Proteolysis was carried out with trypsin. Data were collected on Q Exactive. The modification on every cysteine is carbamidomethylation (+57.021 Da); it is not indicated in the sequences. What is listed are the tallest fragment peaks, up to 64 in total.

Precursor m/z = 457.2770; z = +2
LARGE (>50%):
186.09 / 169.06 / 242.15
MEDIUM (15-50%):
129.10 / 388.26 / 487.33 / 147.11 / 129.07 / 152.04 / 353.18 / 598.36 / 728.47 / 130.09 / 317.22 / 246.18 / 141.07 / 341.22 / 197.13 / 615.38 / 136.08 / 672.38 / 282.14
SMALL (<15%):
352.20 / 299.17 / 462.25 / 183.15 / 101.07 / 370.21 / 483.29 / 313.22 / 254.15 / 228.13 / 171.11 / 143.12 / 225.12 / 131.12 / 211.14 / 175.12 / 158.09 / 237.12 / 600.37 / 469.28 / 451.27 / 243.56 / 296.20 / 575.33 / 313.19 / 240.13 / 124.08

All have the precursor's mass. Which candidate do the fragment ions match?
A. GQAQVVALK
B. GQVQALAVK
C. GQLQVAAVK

Choice C (GQLQVAAVK). Series b and y, matched ions: 3 for A, 5 for B and 9 for C.

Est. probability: 99%
Assignments: Q immonium at 101.07 | y1-H2O+ at 129.10 | y1-NH3+ at 130.09 | int(VA-CO) at 143.12 | y1+ at 147.11 | a2+ at 158.09 | b2-NH3+ at 169.06 | int(VA) at 171.11 | b2+ at 186.09 | int(QV) at 228.13 | int(QL) at 242.15 | y2+ at 246.18 | b3-NH3+ at 282.14 | b3+ at 299.17 | y3+ at 317.22 | int(LQV) at 341.22 | int(QLQ) at 370.21 | y4+ at 388.26 | int(QLQV) at 469.28 | y5+ at 487.33 | y6-NH3+ at 598.36 | y6+ at 615.38 | y7+ at 728.47